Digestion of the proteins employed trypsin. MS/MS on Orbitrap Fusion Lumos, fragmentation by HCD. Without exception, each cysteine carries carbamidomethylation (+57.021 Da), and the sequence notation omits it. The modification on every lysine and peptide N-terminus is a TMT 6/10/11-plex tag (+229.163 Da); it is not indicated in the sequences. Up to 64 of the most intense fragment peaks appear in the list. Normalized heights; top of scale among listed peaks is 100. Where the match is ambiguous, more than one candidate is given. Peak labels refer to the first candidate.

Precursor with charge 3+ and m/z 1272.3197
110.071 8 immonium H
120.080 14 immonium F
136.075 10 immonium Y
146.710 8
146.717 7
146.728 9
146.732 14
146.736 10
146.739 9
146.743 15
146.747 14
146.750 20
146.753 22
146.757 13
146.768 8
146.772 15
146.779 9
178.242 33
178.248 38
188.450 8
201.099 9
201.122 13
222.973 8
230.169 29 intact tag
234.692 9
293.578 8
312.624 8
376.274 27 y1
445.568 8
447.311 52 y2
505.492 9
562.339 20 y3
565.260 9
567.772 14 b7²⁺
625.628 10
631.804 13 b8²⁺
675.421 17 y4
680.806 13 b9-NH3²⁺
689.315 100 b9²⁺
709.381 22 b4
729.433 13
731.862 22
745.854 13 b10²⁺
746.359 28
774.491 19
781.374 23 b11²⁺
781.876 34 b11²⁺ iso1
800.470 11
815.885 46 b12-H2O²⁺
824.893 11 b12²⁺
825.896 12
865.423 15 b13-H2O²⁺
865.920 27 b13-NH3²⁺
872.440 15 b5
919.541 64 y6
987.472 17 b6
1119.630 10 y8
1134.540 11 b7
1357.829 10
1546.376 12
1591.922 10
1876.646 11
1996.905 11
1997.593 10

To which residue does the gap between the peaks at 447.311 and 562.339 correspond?
The peaks are 115.028 apart, matching aspartate (D) with residue mass 115.027.

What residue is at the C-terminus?
K, that is, lysine.

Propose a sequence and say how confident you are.
VENHYDFQDIASVVALTQTYATAEPFIDAK (confidence 99%)

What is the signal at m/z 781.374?
m/z 781.374 corresponds to b11²⁺, i.e. the first 11 residues (VENHYDFQDIA), charge 2+.